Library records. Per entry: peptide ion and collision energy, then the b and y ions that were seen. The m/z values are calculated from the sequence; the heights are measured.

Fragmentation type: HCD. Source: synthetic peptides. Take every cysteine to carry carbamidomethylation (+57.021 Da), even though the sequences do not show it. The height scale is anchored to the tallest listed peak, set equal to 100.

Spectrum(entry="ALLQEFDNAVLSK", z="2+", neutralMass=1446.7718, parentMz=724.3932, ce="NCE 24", mz=np.array([147.113,185.128,234.145,298.213,347.229,426.271,446.297,447.240,517.334,555.314,575.791,631.377,632.333,688.875,702.382,746.404,817.409,893.473,931.452,1002.489,1022.515,1101.557,1150.574,1214.642,1263.658,1301.674]), intensity=np.array([12,60,49,45,62,24,16,2,8,28,46,16,100,7,8,35,4,70,2,7,92,11,52,6,17,2]), ion=["y1+","b2+","y2+","b3+","y3+","b4+","y4+","y8++","y5+","b5+","y10++","y6+","y11++","y12++","b6+","y7+","b7+","y8+","b8+","b9+","y9+","b10+","y10+","b11+","y11+","b12+"])

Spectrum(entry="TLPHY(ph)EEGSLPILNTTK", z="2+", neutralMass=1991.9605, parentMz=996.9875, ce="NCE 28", mz=np.array([147.113,215.139,248.160,349.208,449.251,463.251,576.335,692.280,786.472,841.395,889.922,899.556,950.366,1043.609,1094.419,1172.652,1207.503,1301.695,1417.640,1530.724,1544.724,1681.783]), intensity=np.array([3,2,4,5,3,8,11,4,25,6,100,2,3,6,1,3,7,4,2,1,5,1]), ion=["y1+","b2+","y2+","y3+","b4+","y4+","y5+","b5+","y7+","y14++","y15++","y8+","b7+","y10+","b9+","y11+","b10+","y12+","b12+","b13+","y13+","y14+"])

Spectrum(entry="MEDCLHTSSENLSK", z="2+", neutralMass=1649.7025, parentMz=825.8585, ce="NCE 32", mz=np.array([147.113,234.145,261.090,347.229,376.117,461.272,501.746,536.148,590.314,595.726,638.304,649.232,652.748,677.346,695.817,709.290,752.806,760.338,764.378,786.291,865.426,887.339,974.371,1002.485,1061.403,1115.569,1190.445,1275.600,1304.488,1390.627,1417.572,1504.604,1519.669]), intensity=np.array([39,100,35,20,32,27,18,28,5,6,24,12,18,17,38,5,3,19,46,40,84,27,12,90,6,18,16,6,42,13,21,7,2]), ion=["y1+","y2+","b2+","y3+","b3+","y4+","y9++","b4+","y5+","b10++","y11++","b5+","b11++","y6+","y12++","b12++","b13++","y13++","y7+","b6+","y8+","b7+","b8+","y9+","b9+","y10+","b10+","y11+","b11+","y12+","b12+","b13+","y13+"])

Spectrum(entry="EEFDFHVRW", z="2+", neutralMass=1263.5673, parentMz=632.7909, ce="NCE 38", mz=np.array([205.097,259.092,299.166,361.198,372.701,430.214,460.267,503.748,530.746,597.326,744.394,859.421,1006.489,1135.532]), intensity=np.array([23,38,28,44,19,10,59,5,5,85,100,63,43,6]), ion=["y1+","b2+","y4++","y2+","y5++","y6++","y3+","y7++","b8++","y4+","y5+","y6+","y7+","y8+"])

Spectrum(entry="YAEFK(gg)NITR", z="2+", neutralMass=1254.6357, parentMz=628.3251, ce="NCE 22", mz=np.array([175.119,235.108,276.167,364.150,503.294,511.275,546.793,745.432,753.357,892.500,980.484,1021.543,1081.531,1092.580]), intensity=np.array([22,72,32,43,47,100,70,69,40,95,24,88,24,17]), ion=["y1+","b2+","y2+","b3+","y4+","y7++","y8++","y5+","b5+","y6+","b7+","y7+","b8+","y8+"])

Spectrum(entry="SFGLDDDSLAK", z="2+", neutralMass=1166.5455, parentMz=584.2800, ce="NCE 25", mz=np.array([147.113,218.150,235.108,292.129,331.234,405.213,418.266,438.719,467.230,520.240,533.293,540.764,648.320,763.347,876.431,933.452]), intensity=np.array([3,5,53,39,1,5,4,1,2,2,4,13,8,40,11,100]), ion=["y1+","y2+","b2+","b3+","y3+","b4+","y4+","y8++","y9++","b5+","y5+","y10++","y6+","y7+","y8+","y9+"])

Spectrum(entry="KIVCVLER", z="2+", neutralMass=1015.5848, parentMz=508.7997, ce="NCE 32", mz=np.array([175.119,242.186,304.162,341.255,388.210,417.246,516.314,600.354,676.345,775.413,888.497]), intensity=np.array([12,8,3,5,2,6,9,1,37,100,37]), ion=["y1+","b2+","y2+","b3+","y6++","y3+","y4+","b5+","y5+","y6+","y7+"])

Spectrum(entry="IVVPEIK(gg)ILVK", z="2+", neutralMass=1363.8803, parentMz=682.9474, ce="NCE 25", mz=np.array([147.113,213.160,246.181,312.228,527.337,576.871,626.405,714.487,827.571,956.614,1006.630,1053.667,1152.735,1218.782]), intensity=np.array([2,47,2,19,100,46,1,2,2,3,1,82,14,1]), ion=["y1+","b2+","y2+","b3+","y8++","y9++","y10++","y5+","y6+","y7+","b8+","y8+","y9+","b10+"])

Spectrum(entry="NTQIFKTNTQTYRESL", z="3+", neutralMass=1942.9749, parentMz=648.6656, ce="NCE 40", mz=np.array([132.102,216.098,219.134,334.174,344.156,348.177,457.241,504.278,556.273,667.341,670.844,732.404,744.378,768.389,896.447,997.495,1111.538,1212.585,1340.680,1487.749]), intensity=np.array([22,66,12,2,31,3,9,23,3,59,15,2,6,100,39,32,38,80,18,14]), ion=["y1+","b2+","y2+","y5++","b3+","y3+","b4+","y4+","y9++","y5+","y11++","b6+","y12++","y6+","y7+","y8+","y9+","y10+","y11+","y12+"])

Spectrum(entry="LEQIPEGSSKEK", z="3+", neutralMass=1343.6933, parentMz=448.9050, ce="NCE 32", mz=np.array([147.113,243.134,276.155,289.661,318.172,371.193,404.250,431.219,484.277,487.761,491.282,578.314,581.329,635.336,764.378,861.431,974.515]), intensity=np.array([5,23,4,2,4,26,4,74,7,5,7,5,2,37,20,100,5]), ion=["y1+","b2+","y2+","y5++","y6++","b3+","y3+","y8++","b4+","y9++","y4+","y5+","b5+","y6+","y7+","y8+","y9+"])